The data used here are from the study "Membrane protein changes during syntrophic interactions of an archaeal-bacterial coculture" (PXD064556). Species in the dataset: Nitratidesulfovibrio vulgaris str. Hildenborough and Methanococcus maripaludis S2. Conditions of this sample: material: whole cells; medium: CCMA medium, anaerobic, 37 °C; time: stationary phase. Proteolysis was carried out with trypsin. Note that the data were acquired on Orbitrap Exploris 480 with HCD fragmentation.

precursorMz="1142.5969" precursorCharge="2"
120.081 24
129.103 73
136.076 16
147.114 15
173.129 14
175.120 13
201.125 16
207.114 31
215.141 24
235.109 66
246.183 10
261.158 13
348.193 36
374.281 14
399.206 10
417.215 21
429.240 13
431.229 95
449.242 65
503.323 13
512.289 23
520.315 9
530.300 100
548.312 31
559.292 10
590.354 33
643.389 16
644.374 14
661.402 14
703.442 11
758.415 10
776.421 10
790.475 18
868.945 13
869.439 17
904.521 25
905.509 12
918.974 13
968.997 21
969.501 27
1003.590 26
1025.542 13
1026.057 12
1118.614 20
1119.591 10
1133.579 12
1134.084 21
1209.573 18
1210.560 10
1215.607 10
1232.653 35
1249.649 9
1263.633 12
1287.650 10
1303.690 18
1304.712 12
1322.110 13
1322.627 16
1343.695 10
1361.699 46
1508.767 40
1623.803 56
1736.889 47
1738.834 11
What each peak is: 120.081 -> imm F; 129.103 -> y1-H2O; 147.114 -> y1; 173.129 -> int TV-CO; 201.125 -> int TV; 207.114 -> a2; 215.141 -> int IT; 235.109 -> b2; 246.183 -> y2; 348.193 -> b3; 374.281 -> y3; 429.240 -> int TVLD; 431.229 -> b4-H2O; 449.242 -> b4; 503.323 -> y4; 520.315 -> a5; 530.300 -> b5-H2O; 548.312 -> b5; 590.354 -> y5; 643.389 -> b6-H2O; 661.402 -> b6; 703.442 -> y6; 758.415 -> b7-H2O; 776.421 -> b7; 790.475 -> y7; 868.945 -> y15++; 904.521 -> y8; 968.997 -> y17++; 969.501 -> y17++ iso1; 1003.590 -> y9; 1025.542 -> y18++; 1118.614 -> y10; 1133.579 -> precursor-H2O++; 1134.084 -> precursor-NH3++; 1232.653 -> y11; 1343.695 -> y12-H2O; 1361.699 -> y12; 1508.767 -> y13; 1623.803 -> y14; 1736.889 -> y15
Leading candidate: SFITVLDFENDVNSLSEKVK
Confidence: 0.99
PTMs: none
Elemental formula: C102H162N24O35
Calculated monoisotopic mass: 2283.1634 Da
Bond coverage: 18 of 19
Organism: Methanococcus maripaludis
Precursor neutral mass: 2283.179 Da